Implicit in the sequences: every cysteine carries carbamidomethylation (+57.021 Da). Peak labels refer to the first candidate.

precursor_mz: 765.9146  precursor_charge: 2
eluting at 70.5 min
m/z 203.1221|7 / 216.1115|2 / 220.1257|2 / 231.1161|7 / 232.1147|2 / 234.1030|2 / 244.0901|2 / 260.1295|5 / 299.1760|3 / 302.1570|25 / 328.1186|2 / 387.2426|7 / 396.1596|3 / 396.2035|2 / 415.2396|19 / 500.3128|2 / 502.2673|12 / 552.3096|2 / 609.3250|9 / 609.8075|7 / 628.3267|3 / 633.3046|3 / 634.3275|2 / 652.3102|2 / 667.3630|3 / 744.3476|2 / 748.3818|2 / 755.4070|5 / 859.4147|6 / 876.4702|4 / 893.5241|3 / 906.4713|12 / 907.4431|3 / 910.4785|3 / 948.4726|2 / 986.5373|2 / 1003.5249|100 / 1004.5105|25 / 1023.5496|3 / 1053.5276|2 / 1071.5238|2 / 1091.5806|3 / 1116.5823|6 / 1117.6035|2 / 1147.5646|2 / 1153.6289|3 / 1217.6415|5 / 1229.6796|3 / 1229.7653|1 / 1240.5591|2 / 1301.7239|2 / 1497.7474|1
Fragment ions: y8 at 906.4713, y9 +P at 1003.5249, y9^2+ at 502.2673, y11 +LL at 1229.6796, b2 +MV at 231.1161, b3 +A at 302.1570, b4 +L at 415.2396, y5-NH3 at 634.3275, y7-H2O^2+ at 396.2035, a2 at 203.1221, a4 at 387.2426
Best match: MVALLPPTGTEVFR [very likely]
Chemical formula: C70H115N17O19S; Calculated mass: 1529.8276 Da; Measured neutral mass: 1529.815 Da; Order not fixed by the main ion series: M1-V2, P7-R14

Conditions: The sample was sourced from Oncorhynchus mykiss. Experimental condition: material: posterior intestinal mucosa; treatment: mock exposure (sterile tryptic soya broth); time: 3 days post exposure; extract: FASP tryptic digest. Proteins were subjected to digestion with trypsin. Which instrument? TripleTOF 5600.